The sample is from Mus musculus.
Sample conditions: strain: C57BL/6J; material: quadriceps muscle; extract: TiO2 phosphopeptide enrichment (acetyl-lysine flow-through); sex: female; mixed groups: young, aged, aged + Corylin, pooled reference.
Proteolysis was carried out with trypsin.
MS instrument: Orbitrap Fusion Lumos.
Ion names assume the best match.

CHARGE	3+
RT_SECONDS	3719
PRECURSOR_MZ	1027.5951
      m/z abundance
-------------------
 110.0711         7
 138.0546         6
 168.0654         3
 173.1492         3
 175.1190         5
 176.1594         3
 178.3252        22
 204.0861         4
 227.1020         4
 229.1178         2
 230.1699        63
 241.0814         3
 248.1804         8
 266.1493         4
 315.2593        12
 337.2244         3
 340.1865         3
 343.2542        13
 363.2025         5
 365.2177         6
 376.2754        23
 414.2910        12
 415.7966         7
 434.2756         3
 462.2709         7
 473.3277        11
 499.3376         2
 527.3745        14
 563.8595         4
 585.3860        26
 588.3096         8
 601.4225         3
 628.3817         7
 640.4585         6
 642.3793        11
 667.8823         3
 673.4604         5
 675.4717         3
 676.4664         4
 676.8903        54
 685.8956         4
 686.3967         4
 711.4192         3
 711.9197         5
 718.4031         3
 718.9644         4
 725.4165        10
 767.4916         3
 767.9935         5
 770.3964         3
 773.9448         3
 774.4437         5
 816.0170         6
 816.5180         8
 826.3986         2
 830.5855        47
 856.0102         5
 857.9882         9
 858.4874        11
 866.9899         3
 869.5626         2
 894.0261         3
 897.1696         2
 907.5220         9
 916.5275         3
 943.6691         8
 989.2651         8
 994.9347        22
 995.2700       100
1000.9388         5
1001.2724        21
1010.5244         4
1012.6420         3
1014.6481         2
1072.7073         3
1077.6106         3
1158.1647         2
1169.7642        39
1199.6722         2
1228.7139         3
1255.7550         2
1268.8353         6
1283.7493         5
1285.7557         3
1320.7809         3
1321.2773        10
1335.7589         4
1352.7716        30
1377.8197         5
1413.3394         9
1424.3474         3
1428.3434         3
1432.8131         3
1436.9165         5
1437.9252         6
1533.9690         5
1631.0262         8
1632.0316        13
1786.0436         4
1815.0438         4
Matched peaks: y1 +K[TMT6plex] (376.28) | y3 +PK[TMT6plex] (830.59) | y3++ (415.80) | y4 +I (943.67) | y5 +E (1072.71) | y6 +P (1169.76) | y6++ (585.39) | y7 +V (1268.84) | y9 +PA (1436.92) | y9++ (718.96) | y10 +P (1533.97) | y10++ (767.49) | y11 +P (1631.03) | y11++ (816.02) | b1 +[TMT6plex]-I (343.25) | b2 +A (414.29) | b3 +I (527.37) | b4 +I (640.46) | b6 +TQ (869.56) | b9 +REE (1283.75) | b9++ (642.38) | y18-H3PO4++ (1228.71) | y20-H3PO4++ (1320.78) | b10-H3PO4 (1352.77) | b10-H3PO4++ (676.89) | b11-H3PO4++ (725.42) | b12-H3PO4++ (773.94) | b14-H3PO4++ (857.99) | b15-H3PO4++ (907.52) | a1 (315.26) | a9 (1255.76) | prec-H3PO4+++ (994.93) | int. PE (227.10) | int. PPA (266.15) | int. PEI (340.19) | int. PPPA (363.20) | int. PPAV (365.22) | int. PPPAV (462.27) | tag ion (230.17) | y10++ isotope (767.99) | b12-H3PO4++ isotope (774.44) | y11++ isotope (816.52) | b14-H3PO4++ isotope (858.49) | y9 isotope (1437.93) | y11 isotope (1632.03)
What it could be: {"[TMT6plex]-IAIITQREES[Phospho]PPPAVPEIPK[TMT6plex]K[TMT6plex]": "99%"}
PTMs: a TMT 6/10/11-plex tag on the N-terminus, phosphorylation on S10, a TMT 6/10/11-plex tag on K20 and a TMT 6/10/11-plex tag on K21
Elemental formula: C129[13C]12H238N30[15N]3O40P
Precursor mass error: -0.7 ppm
Bond coverage: 15 of 20
Protein: Titin (Ttn, A2ASS6)
Position in protein: 10272-10292
Taxon: Mus musculus